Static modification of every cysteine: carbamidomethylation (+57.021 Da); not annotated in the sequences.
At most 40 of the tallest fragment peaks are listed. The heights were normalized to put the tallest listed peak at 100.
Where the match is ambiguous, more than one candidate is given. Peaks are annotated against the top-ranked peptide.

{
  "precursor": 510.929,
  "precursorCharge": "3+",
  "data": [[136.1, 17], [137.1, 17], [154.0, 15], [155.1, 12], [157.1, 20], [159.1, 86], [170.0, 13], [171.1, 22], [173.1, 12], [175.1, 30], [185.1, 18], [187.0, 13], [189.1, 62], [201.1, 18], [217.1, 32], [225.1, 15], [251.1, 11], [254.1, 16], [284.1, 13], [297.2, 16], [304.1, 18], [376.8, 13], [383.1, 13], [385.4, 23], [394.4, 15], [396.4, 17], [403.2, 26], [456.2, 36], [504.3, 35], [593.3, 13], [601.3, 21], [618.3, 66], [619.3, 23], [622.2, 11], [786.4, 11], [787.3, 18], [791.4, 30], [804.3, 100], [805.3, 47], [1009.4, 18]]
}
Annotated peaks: 185.1 (y1+), 456.2 (y4+), 593.3 (y5+), 297.2 (y5++), 791.4 (y7+), 396.4 (y7++), 1009.4 (y9+), 383.1 (y10+++), 159.1 (b2+), 254.1 (b3-H2O+)
Best hit: ASLLHSMPTHSSPR(+10) (confidence 0.99)
Monoisotopic mass: 1529.7648 Da
Cleavages seen: 7 of 13
Measured neutral mass: 1529.765 Da
Order taken from the database: A1-S2, S6-M7, P8-T9, S11-P13

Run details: Sample from Homo sapiens. These spectra were measured on Orbitrap Fusion. MS2 resolution: low (0.5 m/z tolerance).